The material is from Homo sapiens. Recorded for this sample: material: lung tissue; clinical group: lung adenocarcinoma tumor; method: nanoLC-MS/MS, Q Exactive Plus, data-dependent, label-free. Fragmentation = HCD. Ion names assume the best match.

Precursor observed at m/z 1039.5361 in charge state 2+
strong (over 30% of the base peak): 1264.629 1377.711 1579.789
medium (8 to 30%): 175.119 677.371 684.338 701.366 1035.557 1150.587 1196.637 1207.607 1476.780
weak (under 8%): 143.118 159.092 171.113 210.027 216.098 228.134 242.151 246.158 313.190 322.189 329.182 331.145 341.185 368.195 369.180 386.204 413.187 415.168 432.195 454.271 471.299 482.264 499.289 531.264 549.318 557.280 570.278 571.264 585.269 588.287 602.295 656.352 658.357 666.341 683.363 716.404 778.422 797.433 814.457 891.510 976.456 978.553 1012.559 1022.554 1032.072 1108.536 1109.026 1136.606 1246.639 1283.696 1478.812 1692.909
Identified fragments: 175.12: y1 +R | 322.19: y2 +F | 549.32: y4 +NI | 677.37: y6 +GA | 778.42: y7 +T | 891.51: y8 +L | 1035.56: y10 +GS | 1150.59: y11 +D | 1207.61: y12 +G | 1264.63: y13 +G | 1377.71: y14 +I | 1476.78: y15 +V | 329.18: b3 +ITN | 602.30: b5 +LC[+57.0215] | 701.37: b6 +V | 814.46: b7 +I | 585.27: b5-17 | 684.34: b6-17 | 143.12: internal IG-28 | 171.11: internal IG | 216.10: internal TN | 228.13: internal NL
Putative IDs: {"ITNLC[+57.0215]VIGGDGSLTGANIFR": 0.50, "ITNLC[+57.0215]VIGGDGSLTGANLFR": 0.50}
The I/L forms fit the peaks equally well.